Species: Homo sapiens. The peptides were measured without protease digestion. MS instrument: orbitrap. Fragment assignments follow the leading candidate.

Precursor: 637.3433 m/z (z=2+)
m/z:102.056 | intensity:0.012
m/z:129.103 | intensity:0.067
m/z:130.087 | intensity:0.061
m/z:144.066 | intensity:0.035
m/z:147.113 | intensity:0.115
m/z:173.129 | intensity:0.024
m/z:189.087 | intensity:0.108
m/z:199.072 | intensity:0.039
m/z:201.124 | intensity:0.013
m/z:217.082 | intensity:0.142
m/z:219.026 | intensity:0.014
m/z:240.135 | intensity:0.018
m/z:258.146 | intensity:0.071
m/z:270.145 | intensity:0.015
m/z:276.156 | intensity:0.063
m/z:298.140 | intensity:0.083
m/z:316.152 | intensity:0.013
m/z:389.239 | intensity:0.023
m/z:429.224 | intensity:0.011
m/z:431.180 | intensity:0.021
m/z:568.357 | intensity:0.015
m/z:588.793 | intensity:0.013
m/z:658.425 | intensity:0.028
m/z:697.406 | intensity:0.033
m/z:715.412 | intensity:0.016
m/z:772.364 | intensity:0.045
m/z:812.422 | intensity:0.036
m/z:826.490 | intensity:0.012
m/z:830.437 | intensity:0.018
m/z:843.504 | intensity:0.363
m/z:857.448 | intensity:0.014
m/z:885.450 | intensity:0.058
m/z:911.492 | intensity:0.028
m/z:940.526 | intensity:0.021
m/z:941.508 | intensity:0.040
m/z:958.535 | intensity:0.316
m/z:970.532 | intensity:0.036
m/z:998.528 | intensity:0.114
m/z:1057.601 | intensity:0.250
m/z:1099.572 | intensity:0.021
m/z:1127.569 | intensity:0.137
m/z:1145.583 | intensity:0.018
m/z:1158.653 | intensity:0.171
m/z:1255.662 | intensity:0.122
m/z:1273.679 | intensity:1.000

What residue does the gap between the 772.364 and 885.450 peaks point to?
Observed difference: 113.086. Matching residue: leucine or isoleucine (L/I). Residue mass: 113.084.

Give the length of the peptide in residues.
A total of 11 residues.

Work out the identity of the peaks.
147.113 (y1 +K) | 276.156 (y2 +E) | 389.239 (y3 +L) | 658.425 (y5 +RI) | 843.504 (y7 +GQ) | 958.535 (y8 +D) | 1057.601 (y9 +V) | 1158.653 (y10 +T) | 217.082 (b2 +DT) | 316.152 (b3 +V) | 431.180 (b4 +D) | 772.364 (b7 +GQR) | 885.450 (b8 +I) | 998.528 (b9 +L) | 1127.569 (b10 +E) | 129.103 (y1-18) | 130.087 (y1-17) | 258.146 (y2-18) | 826.490 (y7-17) | 940.526 (y8-18) | 941.508 (y8-17) | 199.072 (b2-18) | 298.140 (b3-18) | 189.087 (a2) | 857.448 (a8) | 970.532 (a9) | 1099.572 (a10) | 1273.679 (precursor) | 173.129 (int TV-28) | 201.124 (int TV) | 102.056 (imm(E))

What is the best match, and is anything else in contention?
DTVDGQRILEK, 0.99

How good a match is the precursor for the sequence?
Expected m/z 637.3410; deviation +3.7 ppm.